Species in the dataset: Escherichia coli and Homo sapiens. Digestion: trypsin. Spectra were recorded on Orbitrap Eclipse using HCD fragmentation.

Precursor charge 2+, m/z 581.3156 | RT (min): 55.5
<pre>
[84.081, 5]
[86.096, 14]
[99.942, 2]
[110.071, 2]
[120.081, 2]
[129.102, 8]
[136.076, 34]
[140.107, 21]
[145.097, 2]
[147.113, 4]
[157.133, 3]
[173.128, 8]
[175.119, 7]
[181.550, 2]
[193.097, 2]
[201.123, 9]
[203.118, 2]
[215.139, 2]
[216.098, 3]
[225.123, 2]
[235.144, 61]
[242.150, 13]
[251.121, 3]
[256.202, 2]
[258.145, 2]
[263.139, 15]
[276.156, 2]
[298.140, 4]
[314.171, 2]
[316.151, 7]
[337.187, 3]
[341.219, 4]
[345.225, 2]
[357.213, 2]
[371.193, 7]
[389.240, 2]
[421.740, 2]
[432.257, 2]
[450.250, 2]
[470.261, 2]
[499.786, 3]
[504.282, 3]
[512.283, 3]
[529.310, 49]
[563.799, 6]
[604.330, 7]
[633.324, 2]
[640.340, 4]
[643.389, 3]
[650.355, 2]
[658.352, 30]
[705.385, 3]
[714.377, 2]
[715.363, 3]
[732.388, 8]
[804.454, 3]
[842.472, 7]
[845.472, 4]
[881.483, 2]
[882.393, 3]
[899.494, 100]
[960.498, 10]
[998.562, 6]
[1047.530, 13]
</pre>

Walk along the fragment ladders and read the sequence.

Precursor m/z 581.3156, charge 2+, neutral mass 1160.617 Da.

Reading the y ions from the C-terminus, with water plus a proton (19.018) as the start:
y1 175.119: +156.101 = R
y3 345.225: +170.106 = a gap (could be A + V, or G + L/I, in either order)
y4 432.257: +87.032 = S
y5 529.310: +97.053 = P
y6 658.352: +129.042 = E
y? 842.472: +184.120 = a gap (could be A + L/I, in either order)
y? 899.494: +57.022 = G
y? 998.562: +99.068 = V
From the final y ion to the full peptide (MH+): 163.06 = Y

b ions read from the N-terminal end; the starting point is a proton (1.007):
b2 263.139: +262.132 = a gap (could be V + Y, in either order)
b4 504.282: +241.143 = a gap (could be L/I + Q, in either order)
b5 633.324: +129.042 = E

These steps get as far as YVG[184.120 Da]EPS[170.106 Da]R, leaving the gaps open.

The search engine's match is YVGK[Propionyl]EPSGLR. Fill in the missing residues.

K[Propionyl] weighs 184.121, for the gap of 184.120.
GL weighs 170.106, for the gap of 170.106.
The whole peptide comes to 1160.619 Da, against 1160.617 measured.

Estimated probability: 90%
Interpreted peaks:
86.096  imm(L/I)
136.076  imm(Y)
175.119  y(1)
235.144  a(2)
242.150  int GK[Propionyl]
258.145  int SGL
263.139  b(2)
314.171  int K[Propionyl]E
341.219  int VGK[Propionyl]
345.225  y(3)
371.193  int GK[Propionyl]E
421.740  y(7)++
432.257  y(4)
450.250  y(8)++
470.261  int VGK[Propionyl]E
499.786  y(9)++
504.282  b(4)
512.283  y(5)-NH3
529.310  y(5)
633.324  b(5)
640.340  y(6)-H2O
658.352  y(6)
842.472  y(7)
881.483  y(8)-H2O
899.494  y(8)
998.562  y(9)